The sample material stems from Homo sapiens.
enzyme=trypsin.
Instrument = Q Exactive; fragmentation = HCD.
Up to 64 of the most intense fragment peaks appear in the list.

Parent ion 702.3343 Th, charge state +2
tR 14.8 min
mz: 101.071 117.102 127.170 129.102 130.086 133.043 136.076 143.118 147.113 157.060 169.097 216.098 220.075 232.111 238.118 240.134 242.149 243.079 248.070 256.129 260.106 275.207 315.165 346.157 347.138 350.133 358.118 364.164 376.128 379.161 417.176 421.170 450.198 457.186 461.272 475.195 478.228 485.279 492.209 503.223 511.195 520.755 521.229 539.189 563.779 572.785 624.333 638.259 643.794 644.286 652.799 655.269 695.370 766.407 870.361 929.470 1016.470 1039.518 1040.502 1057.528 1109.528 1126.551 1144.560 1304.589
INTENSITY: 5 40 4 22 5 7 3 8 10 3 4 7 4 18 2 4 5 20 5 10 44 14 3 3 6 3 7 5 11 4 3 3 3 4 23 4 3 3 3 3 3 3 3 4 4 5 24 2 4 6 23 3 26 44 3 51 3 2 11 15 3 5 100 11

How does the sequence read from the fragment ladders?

For the precursor at m/z 702.3343 in charge state 2+, the neutral mass is 1402.654 Da.

y series, C-terminal end first, starting from the mass of water plus a proton (19.018):
y1 147.113: +128.095 = K
y2 275.207: +128.094 = K
y ion 461.272: +186.065 = maybe W, or A + D, or E + G; order not shown
y ion 624.333: +163.061 = Y
y ion 695.370: +71.037 = A
y ion 766.407: +71.037 = A
y ion 929.470: +163.063 = Y
y ion 1057.528: +128.058 = Q
y ion 1144.560: +87.032 = S
y ion 1304.589: +160.029 = C(+57.02)
Last y ion to whole peptide (MH+): 99.07 = V

b series, N-terminal residue first, counted from a proton (1.007):
b2 260.106: +259.099 = maybe C(+57.02) + V, or M + Q; order not shown
b3 347.138: +87.032 = S
b4 475.195: +128.057 = Q
b5 638.259: +163.064 = Y

So far the sequence reads VC(+57.02)SQYAAY<gap 186.065>KK, with masses in place of the unread parts.

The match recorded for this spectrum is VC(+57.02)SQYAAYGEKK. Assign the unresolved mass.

The gap of 186.065 is GE, calculated 186.064.
The whole peptide comes to 1402.655 Da, against 1402.654 measured.

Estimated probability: 0.99
Annotated peaks:
* 101.071 = immonium Q
* 129.102 = y1-H2O
* 130.086 = y1-NH3
* 133.043 = immonium C(cam)
* 136.076 = immonium Y
* 147.113 = y1
* 216.098 = internal-SQ
* 220.075 = internal-C(+57.02)S-CO
* 232.111 = a2
* 248.070 = internal-C(+57.02)S
* 260.106 = b2
* 275.207 = y2
* 315.165 = internal-GEK
* 347.138 = b3
* 350.133 = internal-YGE
* 358.118 = internal-C(+57.02)SQ-H2O
* 376.128 = internal-C(+57.02)SQ
* 379.161 = internal-SQY
* 421.170 = internal-AYGE
* 450.198 = internal-SQYA
* 457.186 = b4-H2O
* 461.272 = y4
* 475.195 = b4
* 478.228 = internal-YGEK
* 520.755 = y9-NH3++
* 539.189 = internal-C(+57.02)SQY
* 563.779 = y10-H2O++
* 572.785 = y10++
* 624.333 = y5
* 638.259 = b5
* 643.794 = y11-H2O++
* 644.286 = y11-NH3++
* 652.799 = y11++
* 695.370 = y6
* 766.407 = y7
* 929.470 = y8
* 1039.518 = y9-H2O
* 1040.502 = y9-NH3
* 1057.528 = y9
* 1126.551 = y10-H2O
* 1144.560 = y10
* 1304.589 = y11